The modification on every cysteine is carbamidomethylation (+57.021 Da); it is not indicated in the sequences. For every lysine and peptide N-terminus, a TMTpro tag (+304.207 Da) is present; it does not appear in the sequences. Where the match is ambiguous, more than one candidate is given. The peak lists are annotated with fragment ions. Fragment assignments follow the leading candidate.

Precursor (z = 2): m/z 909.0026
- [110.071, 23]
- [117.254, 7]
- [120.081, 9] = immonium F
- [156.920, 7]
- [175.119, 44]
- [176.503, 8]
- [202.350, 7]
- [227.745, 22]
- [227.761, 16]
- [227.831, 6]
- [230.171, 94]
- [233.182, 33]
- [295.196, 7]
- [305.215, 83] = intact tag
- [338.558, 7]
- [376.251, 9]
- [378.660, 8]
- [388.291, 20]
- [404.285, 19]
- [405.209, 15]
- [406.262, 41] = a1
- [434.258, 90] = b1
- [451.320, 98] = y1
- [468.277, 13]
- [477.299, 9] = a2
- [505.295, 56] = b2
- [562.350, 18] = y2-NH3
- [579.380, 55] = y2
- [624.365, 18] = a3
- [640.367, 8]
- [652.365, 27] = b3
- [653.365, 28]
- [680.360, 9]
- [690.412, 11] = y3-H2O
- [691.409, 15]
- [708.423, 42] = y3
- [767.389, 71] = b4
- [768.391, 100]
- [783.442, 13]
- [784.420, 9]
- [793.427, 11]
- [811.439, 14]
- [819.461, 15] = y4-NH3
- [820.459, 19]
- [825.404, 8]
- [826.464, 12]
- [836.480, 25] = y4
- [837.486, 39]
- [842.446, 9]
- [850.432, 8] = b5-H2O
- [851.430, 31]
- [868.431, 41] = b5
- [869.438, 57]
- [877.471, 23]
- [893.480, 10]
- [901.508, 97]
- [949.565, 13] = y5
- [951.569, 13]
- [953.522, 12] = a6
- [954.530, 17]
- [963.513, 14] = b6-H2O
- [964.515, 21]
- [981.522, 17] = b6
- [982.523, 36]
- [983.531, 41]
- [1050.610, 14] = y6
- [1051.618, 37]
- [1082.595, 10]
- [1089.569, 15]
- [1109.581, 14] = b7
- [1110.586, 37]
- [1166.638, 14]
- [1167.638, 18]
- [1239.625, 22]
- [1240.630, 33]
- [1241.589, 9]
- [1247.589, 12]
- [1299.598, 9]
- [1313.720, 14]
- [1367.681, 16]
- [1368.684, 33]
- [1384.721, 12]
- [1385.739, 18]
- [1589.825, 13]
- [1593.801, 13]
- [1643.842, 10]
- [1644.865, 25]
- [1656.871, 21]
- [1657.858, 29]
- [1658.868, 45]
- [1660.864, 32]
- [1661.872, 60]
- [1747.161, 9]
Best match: EAFDTIQEQK, secure, 99%
Calculated monoisotopic mass: 1815.9864 Da
Precursor error: +2.4 ppm
Share of listed intensity explained: 34%
Bond coverage: 9 of 9
Protein: Spindle assembly abnormal protein 6 homolog (SASS6, Q6UVJ0)
Protein positions: 343-352
Residues the ladder does not order: none

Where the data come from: The sample was taken from Homo sapiens. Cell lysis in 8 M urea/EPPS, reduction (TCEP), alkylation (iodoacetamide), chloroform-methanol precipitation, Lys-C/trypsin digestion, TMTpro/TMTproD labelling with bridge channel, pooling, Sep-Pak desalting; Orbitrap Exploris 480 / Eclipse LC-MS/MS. Recorded for this sample: material: cells. For digestion, trypsin was used. Note that fragmentation was by HCD.